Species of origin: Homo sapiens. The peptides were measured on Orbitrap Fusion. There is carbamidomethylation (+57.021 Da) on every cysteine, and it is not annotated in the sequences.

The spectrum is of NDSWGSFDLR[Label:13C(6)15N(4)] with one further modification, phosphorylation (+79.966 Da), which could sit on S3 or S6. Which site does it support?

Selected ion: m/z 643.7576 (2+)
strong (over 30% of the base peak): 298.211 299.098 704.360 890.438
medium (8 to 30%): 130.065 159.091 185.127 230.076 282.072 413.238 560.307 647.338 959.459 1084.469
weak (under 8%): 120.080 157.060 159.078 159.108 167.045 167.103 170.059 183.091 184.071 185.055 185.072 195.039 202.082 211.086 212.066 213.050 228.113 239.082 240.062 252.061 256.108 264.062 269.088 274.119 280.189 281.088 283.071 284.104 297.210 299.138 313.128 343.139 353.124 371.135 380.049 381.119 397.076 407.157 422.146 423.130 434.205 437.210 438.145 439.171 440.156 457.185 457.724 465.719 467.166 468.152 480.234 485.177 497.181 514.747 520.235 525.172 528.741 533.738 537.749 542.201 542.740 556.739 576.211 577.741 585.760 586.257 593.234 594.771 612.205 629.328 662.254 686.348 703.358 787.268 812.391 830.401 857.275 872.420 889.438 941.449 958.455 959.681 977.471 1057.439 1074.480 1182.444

Evidence: y5 at 647.338, y6 at 704.360 and y7 at 890.438. Fits S3. Does not fit S6. With the modification at S3, the peptide reads NDS[Phospho]WGSFDLR[Label:13C(6)15N(4)].

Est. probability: 0.99
Peak identities:
ion	m/z
immonium F	120.080
immonium W	159.091
y1	185.127
a2	202.082
b2-H2O	212.066
b2-NH3	213.050
b2	230.076
y2	298.211
b3-H3PO4	299.098
b3-NH3	380.049
b3	397.076
GSFD internal	407.157
y3	413.238
y7-NH3++	437.210
y8-H3PO4++	480.234
b4-H3PO4	485.177
y9-H3PO4++	537.749
b5-H3PO4	542.201
y4	560.307
p-H3PO4++	594.771
y5-H2O	629.328
y5	647.338
y6-H2O	686.348
y6	704.360
y7-H2O	872.420
y7	890.438
y8-H3PO4	959.459
y8	1057.439
y9-H3PO4	1074.480